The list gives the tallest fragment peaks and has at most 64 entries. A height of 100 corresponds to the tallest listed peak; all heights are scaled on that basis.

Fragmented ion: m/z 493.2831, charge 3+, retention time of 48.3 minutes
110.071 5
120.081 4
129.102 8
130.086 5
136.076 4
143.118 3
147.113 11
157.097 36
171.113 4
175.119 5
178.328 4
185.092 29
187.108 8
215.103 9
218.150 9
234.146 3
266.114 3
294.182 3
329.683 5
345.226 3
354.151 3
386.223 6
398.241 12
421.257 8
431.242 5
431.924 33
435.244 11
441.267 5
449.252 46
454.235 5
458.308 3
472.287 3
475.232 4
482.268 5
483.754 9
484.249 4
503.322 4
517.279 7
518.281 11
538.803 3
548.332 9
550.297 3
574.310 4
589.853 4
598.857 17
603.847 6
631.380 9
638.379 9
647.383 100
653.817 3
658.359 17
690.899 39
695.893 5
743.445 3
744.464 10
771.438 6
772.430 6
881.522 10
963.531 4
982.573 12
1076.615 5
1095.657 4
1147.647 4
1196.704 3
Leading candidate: PSPTLTHLQTALAK 0.99
Precursor mass error: -1.7 ppm
Share of listed intensity explained: 59%
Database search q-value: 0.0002
Residues whose order the peaks leave open: T10-A11
Peaks accounted for: 110.071 (imm H), 129.102 (y1-H2O), 130.086 (y1-NH3), 147.113 (y1), 157.097 (a2), 185.092 (b2), 218.150 (y2), 431.924 (y12+++), 441.267 (y8++), 503.322 (y5), 548.332 (y10++), 550.297 (int. PTLTH), 574.310 (b11++), 589.853 (y11-H2O++), 598.857 (y11++), 631.380 (y6), 638.379 (y12-H2O++), 647.383 (y12++), 690.899 (y13++), 744.464 (y7), 881.522 (y8), 982.573 (y9), 1095.657 (y10), 1196.704 (y11)

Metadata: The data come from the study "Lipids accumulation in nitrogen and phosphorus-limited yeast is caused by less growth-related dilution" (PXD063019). Species in the dataset: Yarrowia lipolytica and Rhodotorula toruloides. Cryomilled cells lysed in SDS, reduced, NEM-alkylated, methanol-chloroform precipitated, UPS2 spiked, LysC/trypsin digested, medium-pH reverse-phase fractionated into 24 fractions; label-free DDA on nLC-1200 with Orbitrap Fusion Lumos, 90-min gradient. Proteins were proteolysed with trypsin. The fragments were produced by HCD.